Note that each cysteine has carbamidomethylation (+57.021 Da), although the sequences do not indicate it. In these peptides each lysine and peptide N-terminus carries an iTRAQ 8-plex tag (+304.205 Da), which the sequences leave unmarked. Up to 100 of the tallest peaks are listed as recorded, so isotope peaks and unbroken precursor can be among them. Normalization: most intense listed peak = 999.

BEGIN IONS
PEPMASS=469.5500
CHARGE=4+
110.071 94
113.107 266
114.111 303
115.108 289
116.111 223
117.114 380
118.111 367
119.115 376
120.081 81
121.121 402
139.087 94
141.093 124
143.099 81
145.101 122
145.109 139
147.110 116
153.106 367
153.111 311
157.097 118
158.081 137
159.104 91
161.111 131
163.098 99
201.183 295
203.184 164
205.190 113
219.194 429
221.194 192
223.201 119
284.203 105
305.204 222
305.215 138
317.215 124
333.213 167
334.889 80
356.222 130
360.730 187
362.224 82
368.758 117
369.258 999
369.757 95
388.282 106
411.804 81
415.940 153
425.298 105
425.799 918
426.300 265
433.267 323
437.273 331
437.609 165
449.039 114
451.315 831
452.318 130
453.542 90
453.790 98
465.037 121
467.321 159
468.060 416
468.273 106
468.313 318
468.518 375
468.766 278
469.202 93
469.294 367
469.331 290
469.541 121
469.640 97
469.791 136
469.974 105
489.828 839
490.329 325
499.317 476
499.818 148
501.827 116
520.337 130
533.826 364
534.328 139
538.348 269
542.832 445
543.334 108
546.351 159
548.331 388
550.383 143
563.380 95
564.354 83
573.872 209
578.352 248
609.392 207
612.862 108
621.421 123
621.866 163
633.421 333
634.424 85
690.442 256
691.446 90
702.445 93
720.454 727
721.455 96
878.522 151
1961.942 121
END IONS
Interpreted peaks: -
Best match: not identified
Neutral mass: 1874.171 Da

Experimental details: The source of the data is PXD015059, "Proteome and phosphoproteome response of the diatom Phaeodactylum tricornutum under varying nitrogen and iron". The sample derives from Phaeodactylum tricornutum. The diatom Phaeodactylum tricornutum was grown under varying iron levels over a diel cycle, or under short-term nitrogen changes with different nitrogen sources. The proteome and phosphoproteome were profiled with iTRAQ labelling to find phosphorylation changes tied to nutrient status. Recorded for this sample: material: cells; fraction: fraction 2. The mass spectrometer was LTQ Orbitrap Velos.